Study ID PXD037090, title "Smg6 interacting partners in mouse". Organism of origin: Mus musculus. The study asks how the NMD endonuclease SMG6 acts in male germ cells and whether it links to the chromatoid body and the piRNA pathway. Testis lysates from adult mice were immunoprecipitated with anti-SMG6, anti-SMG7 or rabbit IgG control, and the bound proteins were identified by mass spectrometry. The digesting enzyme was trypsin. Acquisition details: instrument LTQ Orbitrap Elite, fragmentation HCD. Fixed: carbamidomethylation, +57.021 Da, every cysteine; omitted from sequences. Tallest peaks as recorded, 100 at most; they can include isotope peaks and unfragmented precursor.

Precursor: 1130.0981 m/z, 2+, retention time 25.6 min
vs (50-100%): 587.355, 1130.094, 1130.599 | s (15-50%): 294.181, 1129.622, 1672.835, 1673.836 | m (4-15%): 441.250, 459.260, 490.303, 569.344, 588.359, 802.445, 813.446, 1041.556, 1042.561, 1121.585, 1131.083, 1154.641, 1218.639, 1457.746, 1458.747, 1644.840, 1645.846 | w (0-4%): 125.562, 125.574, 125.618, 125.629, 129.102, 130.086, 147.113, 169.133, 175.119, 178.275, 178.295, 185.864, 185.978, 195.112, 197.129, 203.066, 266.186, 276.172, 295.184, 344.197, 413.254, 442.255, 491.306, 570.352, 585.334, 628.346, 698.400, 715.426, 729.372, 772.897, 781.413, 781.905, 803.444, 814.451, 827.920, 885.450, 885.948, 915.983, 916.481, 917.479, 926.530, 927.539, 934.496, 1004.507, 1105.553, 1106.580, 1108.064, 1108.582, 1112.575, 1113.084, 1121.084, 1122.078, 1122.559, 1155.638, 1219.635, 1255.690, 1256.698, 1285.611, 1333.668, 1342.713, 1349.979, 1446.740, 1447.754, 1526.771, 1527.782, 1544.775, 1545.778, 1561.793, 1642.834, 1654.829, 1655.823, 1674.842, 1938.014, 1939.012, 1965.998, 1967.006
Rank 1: VSLERLDLDLTSDSQPPVFK - 99%
Chemical formula: C100H163N25O34 | Theoretical neutral mass: 2258.1794 Da | Mass error: +1.0 ppm | Share of listed intensity explained: 86% | Protein: Transcription intermediary factor 1-beta (Trim28, Q62318) | Protein's organism: Mus musculus | Stretches of unproven order: V1-E4, L6-D7, P17-V18
Identified fragments: 147.113 -> y1 | 294.181 -> y2 | 490.303 -> y4 | 587.355 -> y5 | 802.445 -> y7 | 1004.507 -> y9 | 1105.553 -> y10 | 1218.639 -> y11 | 1333.668 -> y12 | 1446.740 -> y13 | 915.983 -> y16++ | 585.334 -> b5 | 813.446 -> b7 | 926.530 -> b8 | 1041.556 -> b9 | 1154.641 -> b10 | 1255.690 -> b11 | 628.346 -> b11++ | 1342.713 -> b12 | 1457.746 -> b13 | 729.372 -> b13++ | 1544.775 -> b14 | 772.897 -> b14++ | 1672.835 -> b15 | 885.450 -> b16++ | 1965.998 -> b18 | 129.102 -> y1-H2O | 130.086 -> y1-NH3 | 276.172 -> y2-H2O | 1526.771 -> b14-H2O | 1654.829 -> b15-H2O | 827.920 -> b15-H2O++ | 1644.840 -> a15 | 1938.014 -> a18 | 1121.084 -> p-H2O++ | 1121.585 -> p-NH3++ | 1130.094 -> p++ | 169.133 -> internal PV-CO | 195.112 -> internal PP | 197.129 -> internal PV | 203.066 -> internal SD | 344.197 -> internal PVF | 441.250 -> internal PPVF | 295.184 -> y2 M+1 | 442.255 -> internal PPVF M+1 | 491.306 -> y4 M+1 | 588.359 -> y5 M+1 | 803.444 -> y7 M+1 | 814.451 -> b7 M+1 | 885.948 -> b16++ M+1 | 916.481 -> y16++ M+1 | 927.539 -> b8 M+1 | 1042.561 -> b9 M+1 | 1122.078 -> p-NH3++ M+1 | 1130.599 -> p++ M+1 | 1155.638 -> b10 M+1 | 1219.635 -> y11 M+1 | 1256.698 -> b11 M+1 | 1447.754 -> y13 M+1 | 1458.747 -> b13 M+1 | 1527.782 -> b14-H2O M+1 | 1545.778 -> b14 M+1 | 1645.846 -> a15 M+1 | 1655.823 -> b15-H2O M+1 | 1673.836 -> b15 M+1 | 1674.842 -> b15 M+2 | 1939.012 -> a18 M+1 | 1967.006 -> b18 M+1